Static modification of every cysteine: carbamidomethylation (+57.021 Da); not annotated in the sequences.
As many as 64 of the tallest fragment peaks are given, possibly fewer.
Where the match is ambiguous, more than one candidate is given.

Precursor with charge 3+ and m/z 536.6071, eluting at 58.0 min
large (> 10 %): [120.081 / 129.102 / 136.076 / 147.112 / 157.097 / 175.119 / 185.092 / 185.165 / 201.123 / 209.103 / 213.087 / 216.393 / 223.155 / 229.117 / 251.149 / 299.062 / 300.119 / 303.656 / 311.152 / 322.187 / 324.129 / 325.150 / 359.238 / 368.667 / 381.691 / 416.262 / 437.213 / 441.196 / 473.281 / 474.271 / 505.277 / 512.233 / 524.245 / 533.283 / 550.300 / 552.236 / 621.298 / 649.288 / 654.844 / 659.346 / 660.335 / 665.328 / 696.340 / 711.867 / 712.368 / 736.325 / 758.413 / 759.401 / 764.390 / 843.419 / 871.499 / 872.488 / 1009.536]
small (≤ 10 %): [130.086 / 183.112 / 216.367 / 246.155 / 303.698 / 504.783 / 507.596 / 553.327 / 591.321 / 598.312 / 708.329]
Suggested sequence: SPDLDAHLVGEN[Deamidated]IAR - 0.95
Formula: C68H110N20O25; Error: +2.7 ppm; Share of listed intensity explained: 41%; Bonds covered: 12 of 14; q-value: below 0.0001; Source protein: Small ribosomal subunit protein uS3 (rpsC, P59186); Precursor neutral mass: 1606.799 Da
Fragment assignments:
660.335,y6
759.401,y7
157.097,a2
872.488,y8
175.119,y1
185.092,b2
712.368,y13^2
359.238,y3
654.844,y12^2
300.119,b3
736.325,b7
324.129,internal DAH
474.271,y4
322.187,internal AHL
505.277,y9^2
1009.536,y9
512.233,internal PDLDA
368.667,b7^2
441.196,internal PDLD
437.213,internal LDAH
598.312,y11^2
708.329,a7
507.596,y14^3
246.155,y2

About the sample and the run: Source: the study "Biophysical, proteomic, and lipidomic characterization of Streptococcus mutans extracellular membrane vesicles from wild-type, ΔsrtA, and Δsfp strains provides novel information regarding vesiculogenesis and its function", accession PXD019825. The sample is from Streptococcus mutans serotype C. Experimental condition: material: cytoplasmic membrane; medium: Terleckyj defined medium; genotype: wild type. The peptides come from proteins digested with trypsin. MS instrument: Q Exactive HF.